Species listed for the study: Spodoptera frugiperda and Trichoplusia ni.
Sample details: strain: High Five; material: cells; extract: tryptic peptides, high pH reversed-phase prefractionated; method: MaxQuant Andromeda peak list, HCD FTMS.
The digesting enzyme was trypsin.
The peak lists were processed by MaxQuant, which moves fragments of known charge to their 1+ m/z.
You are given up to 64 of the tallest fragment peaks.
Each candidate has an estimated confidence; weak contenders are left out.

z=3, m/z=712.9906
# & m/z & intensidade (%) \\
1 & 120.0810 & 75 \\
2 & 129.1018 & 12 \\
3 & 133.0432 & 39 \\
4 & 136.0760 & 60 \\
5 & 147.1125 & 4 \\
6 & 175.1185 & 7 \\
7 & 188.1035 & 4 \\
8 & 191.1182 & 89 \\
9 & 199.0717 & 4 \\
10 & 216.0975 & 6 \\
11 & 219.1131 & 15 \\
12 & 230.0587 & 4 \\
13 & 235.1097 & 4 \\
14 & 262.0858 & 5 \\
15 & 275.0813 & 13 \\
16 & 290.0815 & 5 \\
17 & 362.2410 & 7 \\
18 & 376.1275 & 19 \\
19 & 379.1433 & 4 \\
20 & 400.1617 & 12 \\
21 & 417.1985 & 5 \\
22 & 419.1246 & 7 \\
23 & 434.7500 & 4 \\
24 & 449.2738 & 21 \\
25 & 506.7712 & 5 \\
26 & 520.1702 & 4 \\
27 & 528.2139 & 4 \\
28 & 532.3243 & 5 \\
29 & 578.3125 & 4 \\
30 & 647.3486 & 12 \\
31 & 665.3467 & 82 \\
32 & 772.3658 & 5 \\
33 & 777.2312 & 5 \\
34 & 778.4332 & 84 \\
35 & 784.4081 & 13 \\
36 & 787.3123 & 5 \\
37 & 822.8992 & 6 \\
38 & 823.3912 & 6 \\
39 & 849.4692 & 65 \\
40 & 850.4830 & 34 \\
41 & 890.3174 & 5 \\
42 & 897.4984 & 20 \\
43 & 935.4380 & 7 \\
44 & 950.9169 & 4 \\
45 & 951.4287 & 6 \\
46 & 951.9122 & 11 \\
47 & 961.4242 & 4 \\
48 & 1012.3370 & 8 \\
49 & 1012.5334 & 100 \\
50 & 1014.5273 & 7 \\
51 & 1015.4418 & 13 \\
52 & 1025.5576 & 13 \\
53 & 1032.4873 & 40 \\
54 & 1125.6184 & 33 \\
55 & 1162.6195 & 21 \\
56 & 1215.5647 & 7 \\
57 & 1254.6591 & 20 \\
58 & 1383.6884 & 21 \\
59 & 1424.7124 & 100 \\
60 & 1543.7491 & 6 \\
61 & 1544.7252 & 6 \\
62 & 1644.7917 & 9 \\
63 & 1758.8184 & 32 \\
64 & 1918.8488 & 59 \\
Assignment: AFC[+57.0215]NTC[+57.0215]EELYALSESSKK
Conf.: confident, 99%
Mods: carbamidomethylation on C3 and carbamidomethylation on C6
Calculated monoisotopic mass: 2135.9504 Da
Matched intensity: 73%
Backbone bonds with an ion: 15 of 17
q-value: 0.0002
Source protein: Zinc finger CCHC domain-containing protein 4 (LOC113501785, A0A7E5WEI0)
Position in protein: 108-125
Protein's organism: Trichoplusia ni
Peak annotations: F immonium 120.0810, y1-H2O 129.1018, C(cam) immonium 133.0432, Y immonium 136.0760, y1 147.1125, internal-NT-CO 188.1035, a2 191.1182, internal-NT 216.0975, b2 219.1131, internal-YA 235.1097, internal-TC[+57.0215] 262.0858, internal-C[+57.0215]N 275.0813, internal-C[+57.0215]E 290.0815, y3 362.2410, internal-C[+57.0215]NT 376.1275, b3 379.1433, internal-LSES 417.1985, internal-C[+57.0215]EE 419.1246, y4 449.2738, y9^2 506.7712, internal-TC[+57.0215]EE 520.1702, y5 578.3125, y6-H2O 647.3486, y6 665.3467, y13^2 772.3658, y7 778.4332, y14^2 822.8992, y8 849.4692, y16-H2O^2 950.9169, y16-NH3^2 951.4287, b8 1012.3370, y9 1012.5334, y10 1125.6184, y11 1254.6591, y12 1383.6884, y13 1543.7491, y14 1644.7917, y15 1758.8184, y16 1918.8488